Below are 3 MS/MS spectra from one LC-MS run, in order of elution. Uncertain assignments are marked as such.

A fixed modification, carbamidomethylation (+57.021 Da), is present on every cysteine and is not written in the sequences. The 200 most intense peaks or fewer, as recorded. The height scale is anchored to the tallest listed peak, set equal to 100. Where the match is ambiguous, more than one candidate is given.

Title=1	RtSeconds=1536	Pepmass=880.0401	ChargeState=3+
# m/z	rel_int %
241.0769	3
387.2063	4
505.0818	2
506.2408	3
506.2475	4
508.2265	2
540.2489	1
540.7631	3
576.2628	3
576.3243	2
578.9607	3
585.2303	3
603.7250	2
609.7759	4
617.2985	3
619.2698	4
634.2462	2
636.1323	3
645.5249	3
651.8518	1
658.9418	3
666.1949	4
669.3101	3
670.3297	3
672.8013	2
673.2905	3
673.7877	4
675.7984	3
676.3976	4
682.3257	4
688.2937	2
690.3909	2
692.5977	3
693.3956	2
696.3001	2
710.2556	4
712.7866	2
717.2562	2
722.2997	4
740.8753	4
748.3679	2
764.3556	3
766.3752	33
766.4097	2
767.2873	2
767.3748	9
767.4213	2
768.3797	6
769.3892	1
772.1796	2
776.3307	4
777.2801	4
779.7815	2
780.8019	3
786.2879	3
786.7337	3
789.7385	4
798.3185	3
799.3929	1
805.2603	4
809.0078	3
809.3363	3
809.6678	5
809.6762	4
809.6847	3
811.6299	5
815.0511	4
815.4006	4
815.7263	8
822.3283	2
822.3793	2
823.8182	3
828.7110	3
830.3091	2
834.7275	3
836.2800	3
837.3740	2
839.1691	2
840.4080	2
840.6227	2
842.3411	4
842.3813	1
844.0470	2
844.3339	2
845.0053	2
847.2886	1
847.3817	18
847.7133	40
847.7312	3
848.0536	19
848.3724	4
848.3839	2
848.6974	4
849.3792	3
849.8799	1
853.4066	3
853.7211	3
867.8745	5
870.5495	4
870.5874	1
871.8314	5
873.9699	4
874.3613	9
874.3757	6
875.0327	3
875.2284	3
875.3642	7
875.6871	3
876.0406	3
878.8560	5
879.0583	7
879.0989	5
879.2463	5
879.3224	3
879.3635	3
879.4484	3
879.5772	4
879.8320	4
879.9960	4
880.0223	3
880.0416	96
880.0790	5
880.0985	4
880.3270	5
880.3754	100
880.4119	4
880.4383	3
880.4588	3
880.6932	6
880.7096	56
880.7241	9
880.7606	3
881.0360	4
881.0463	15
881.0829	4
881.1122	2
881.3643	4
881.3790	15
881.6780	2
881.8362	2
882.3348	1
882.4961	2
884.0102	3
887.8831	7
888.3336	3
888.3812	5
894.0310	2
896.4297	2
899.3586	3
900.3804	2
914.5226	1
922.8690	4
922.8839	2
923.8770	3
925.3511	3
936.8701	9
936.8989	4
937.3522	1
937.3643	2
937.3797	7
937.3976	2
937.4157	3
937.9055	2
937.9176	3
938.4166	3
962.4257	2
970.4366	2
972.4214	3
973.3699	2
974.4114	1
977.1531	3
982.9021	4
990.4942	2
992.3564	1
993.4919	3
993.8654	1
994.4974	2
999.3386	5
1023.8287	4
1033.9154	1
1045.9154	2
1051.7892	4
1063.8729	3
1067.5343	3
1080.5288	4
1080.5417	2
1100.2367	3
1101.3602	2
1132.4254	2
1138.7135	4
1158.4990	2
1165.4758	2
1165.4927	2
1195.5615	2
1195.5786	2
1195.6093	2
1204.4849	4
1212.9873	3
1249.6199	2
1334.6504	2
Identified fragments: y6 = 669.3101; y7 +P = 766.3752; y9 +NI = 993.4919; y10 +S = 1080.5288; y10++ = 540.7631; y11 +D = 1195.5615; y21++ = 1212.9873; b5 = 576.3243; b7 +VS[Phospho] = 842.3813; b13++ = 779.7815; b16++ +SNI = 936.8701; y7-H2O = 748.3679; y13-H3PO4++ = 682.3257; y13-H2O++ = 722.2997; y18-H3PO4++ = 982.9021; y21-NH3++ = 1204.4849; b10-H3PO4++ = 540.2489; b12-H3PO4++ = 673.2905; b15-NH3++ = 871.8314; b16-H3PO4++ = 887.8831; parent-H3PO4+++ = 847.3817; parent-NH3+++ = 874.3613; b12-H3PO4++ iso1 = 673.7877; y7 iso1 = 767.3748; y7 iso2 = 768.3797; y7 iso3 = 769.3892; parent-H3PO4+++ iso1 = 847.7133; parent-H3PO4+++ iso2 = 848.0536; parent-H3PO4+++ iso3 = 848.3839; b16-H3PO4++ iso1 = 888.3812; b16++ iso1 = 937.3643; y9 iso1 = 994.4974
First choice: VNPHKVS[Phospho]PAS[Phospho]S[Phospho]VDSNIPSSQGYK
Assignment confidence: medium, 75%
Other contenders: anything else (very low, 25%)

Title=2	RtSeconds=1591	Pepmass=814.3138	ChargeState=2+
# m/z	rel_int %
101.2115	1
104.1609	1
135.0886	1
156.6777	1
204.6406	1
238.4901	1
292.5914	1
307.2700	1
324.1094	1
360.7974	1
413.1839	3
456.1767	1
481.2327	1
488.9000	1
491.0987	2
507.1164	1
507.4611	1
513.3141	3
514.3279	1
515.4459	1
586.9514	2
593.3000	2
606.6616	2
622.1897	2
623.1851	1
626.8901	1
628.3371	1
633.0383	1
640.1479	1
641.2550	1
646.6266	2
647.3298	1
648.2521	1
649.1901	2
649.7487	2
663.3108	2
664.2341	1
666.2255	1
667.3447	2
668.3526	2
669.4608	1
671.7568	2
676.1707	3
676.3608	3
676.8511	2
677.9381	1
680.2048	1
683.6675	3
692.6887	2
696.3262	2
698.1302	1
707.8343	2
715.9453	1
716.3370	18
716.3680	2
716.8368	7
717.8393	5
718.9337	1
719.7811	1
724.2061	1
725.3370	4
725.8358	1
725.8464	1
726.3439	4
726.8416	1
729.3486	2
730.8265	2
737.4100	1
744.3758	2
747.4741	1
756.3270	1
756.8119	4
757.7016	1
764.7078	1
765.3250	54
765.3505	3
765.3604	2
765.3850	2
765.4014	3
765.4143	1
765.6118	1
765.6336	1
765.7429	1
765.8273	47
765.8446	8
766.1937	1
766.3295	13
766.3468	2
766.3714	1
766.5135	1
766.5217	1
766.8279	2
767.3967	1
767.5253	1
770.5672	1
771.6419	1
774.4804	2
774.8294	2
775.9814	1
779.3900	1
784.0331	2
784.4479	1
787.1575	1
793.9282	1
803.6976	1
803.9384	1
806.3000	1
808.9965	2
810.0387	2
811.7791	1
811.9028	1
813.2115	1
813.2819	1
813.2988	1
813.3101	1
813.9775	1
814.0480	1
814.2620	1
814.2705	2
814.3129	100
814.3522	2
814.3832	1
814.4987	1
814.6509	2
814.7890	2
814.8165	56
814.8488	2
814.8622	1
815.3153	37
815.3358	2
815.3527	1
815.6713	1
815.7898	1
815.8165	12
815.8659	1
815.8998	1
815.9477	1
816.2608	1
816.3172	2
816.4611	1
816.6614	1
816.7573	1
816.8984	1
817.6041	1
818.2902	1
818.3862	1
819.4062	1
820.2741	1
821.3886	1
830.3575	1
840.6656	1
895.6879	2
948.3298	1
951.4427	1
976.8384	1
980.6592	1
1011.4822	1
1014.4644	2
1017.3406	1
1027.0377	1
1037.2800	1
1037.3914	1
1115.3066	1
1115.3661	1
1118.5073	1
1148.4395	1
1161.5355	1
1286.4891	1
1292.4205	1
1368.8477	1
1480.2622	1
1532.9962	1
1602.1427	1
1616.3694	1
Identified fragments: y4 = 513.3141; y5 +D = 628.3371; y6 +R = 784.4479; y7 +S[Phospho] = 951.4427; y10++ +RS[Phospho]W = 730.8265; b2 +S[Phospho]R = 324.1094; b3 +S[Phospho] = 491.0987; b7 = 1115.3066; y9-H2O = 1286.4891; b7-H3PO4 = 1017.3406; parent-H3PO4++ = 765.3250; parent++ = 814.3129
First choice: S[Phospho]RS[Phospho]WS[Phospho]RDLQPR
Assignment confidence: low, 50%
Other contenders: anything else (low, 50%)

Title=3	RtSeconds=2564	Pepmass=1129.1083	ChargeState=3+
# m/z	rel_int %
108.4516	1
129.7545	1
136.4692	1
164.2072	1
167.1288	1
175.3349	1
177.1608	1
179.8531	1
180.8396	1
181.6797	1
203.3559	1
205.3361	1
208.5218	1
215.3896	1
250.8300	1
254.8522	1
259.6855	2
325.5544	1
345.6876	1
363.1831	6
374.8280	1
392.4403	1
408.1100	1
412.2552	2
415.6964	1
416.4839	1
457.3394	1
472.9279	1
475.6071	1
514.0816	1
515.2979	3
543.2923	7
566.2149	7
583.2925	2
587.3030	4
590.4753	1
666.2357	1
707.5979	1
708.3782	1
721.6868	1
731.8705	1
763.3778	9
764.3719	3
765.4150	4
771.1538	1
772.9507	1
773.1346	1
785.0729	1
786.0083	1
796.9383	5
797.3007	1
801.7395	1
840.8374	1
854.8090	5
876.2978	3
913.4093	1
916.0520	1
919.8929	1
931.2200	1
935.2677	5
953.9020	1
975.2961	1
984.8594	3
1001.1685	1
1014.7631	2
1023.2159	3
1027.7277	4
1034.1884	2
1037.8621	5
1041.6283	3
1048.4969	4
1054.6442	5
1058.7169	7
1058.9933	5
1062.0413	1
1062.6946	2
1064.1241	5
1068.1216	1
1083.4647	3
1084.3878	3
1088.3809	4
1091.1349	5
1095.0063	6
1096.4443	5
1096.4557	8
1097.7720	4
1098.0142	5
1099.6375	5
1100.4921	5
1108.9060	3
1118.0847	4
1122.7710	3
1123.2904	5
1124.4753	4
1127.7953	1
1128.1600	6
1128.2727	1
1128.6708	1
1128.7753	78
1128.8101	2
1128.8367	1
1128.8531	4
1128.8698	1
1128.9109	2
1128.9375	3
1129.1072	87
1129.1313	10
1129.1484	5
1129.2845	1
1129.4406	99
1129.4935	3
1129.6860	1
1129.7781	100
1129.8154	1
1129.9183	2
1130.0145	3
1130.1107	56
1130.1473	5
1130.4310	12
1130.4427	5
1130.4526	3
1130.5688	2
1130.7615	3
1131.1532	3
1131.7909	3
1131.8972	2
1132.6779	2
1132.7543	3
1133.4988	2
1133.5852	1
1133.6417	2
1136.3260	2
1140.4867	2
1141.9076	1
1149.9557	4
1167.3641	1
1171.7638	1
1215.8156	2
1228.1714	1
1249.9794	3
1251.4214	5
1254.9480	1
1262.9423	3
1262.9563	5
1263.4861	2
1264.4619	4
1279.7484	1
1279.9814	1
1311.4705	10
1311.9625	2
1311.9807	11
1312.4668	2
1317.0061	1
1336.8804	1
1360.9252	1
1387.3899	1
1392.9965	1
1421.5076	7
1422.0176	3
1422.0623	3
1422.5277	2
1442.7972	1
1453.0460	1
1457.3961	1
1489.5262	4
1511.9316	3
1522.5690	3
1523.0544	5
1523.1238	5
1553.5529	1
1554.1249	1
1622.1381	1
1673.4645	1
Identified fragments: y21++ = 1262.9423; y22++ +P = 1311.4705; y23++ +Y = 1392.9965; y24++ +G = 1421.5076; b4 = 412.2552; b5 +M = 543.2923; b7 +GY = 763.3778; b6-NH3 = 583.2925; a5 = 515.2979; parent-H2O+++ = 1122.7710; parent+++ = 1128.7753; y22++ iso1 = 1311.9625; y22++ iso1 = 1311.9807; y22++ iso2 = 1312.4668; y24++ iso1 = 1422.0176; y24++ iso2 = 1422.5277
First choice: VLQAMGYPTGFDADIECMSSDEKS[Phospho]DNES[Phospho]K at M+1
Assignment confidence: very low, 20%
Other contenders: VLQAMGYPTGFDADIECMS[Phospho]SDEKS[Phospho]DNESK at M+1 (very low, 10%); VLQAMGYPTGFDADIECMS[Phospho]SDEKSDNES[Phospho]K at M+1 (very low, 10%); VLQAMGYPTGFDADIECMSS[Phospho]DEKS[Phospho]DNESK at M+1 (very low, 5%); anything else (low, 55%)
Localization is not certain.

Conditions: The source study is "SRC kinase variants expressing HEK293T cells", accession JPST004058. Origin (species): Homo sapiens. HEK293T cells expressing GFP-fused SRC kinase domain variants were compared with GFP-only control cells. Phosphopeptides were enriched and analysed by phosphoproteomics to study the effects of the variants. Sample conditions: strain: HEK293T; material: cell lysate; extract: TiO2 phosphopeptide enrichment; genotype: GFP only (control). Proteolysis was carried out with trypsin.